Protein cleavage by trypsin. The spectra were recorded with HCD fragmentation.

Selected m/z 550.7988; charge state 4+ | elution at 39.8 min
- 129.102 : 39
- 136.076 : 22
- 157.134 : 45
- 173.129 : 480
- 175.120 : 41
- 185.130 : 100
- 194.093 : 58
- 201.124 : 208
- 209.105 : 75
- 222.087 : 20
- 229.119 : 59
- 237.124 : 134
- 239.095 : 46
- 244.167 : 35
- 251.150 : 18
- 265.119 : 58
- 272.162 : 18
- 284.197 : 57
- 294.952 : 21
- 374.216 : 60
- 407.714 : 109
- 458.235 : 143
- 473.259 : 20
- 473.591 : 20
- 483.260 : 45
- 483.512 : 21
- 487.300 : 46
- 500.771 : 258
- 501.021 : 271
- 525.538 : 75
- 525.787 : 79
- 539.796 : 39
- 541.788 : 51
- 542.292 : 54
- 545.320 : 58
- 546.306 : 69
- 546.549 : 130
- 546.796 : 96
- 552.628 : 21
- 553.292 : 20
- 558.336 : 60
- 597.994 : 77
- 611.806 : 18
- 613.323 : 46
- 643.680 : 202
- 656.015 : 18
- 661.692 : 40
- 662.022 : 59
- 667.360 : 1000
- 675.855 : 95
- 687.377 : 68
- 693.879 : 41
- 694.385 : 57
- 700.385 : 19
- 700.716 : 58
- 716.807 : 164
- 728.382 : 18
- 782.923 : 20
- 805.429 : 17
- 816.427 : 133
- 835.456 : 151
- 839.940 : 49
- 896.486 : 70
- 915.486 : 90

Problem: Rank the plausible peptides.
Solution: TVAHLNTLKDRHPGDLWAR 99%

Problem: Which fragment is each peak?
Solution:
175.120,y_1 +R
545.320,y_4 +LWA
407.714,y_7++ +PGD
611.806,y_10++ +DRH
675.855,y_11++ +K
782.923,y_13++ +TL
839.940,y_14++ +N
896.486,y_15++ +L
597.994,y_15+++
643.680,y_16+++ +H
667.360,y_17+++ +A
500.771,y_17++++
700.385,y_18+++ +V
525.538,y_18++++
201.124,b_2 +TV
272.162,b_3 +A
693.879,b_12++
552.628,b_15+++ +PGD
173.129,a_2
244.167,a_3
546.549,precursor-NH3++++
209.105,internal AH
229.119,internal DL
251.150,internal HL
501.021,y_17++++ isotope
525.787,y_18++++ isotope
546.796,precursor-NH3++++ isotope
694.385,b_12++ isotope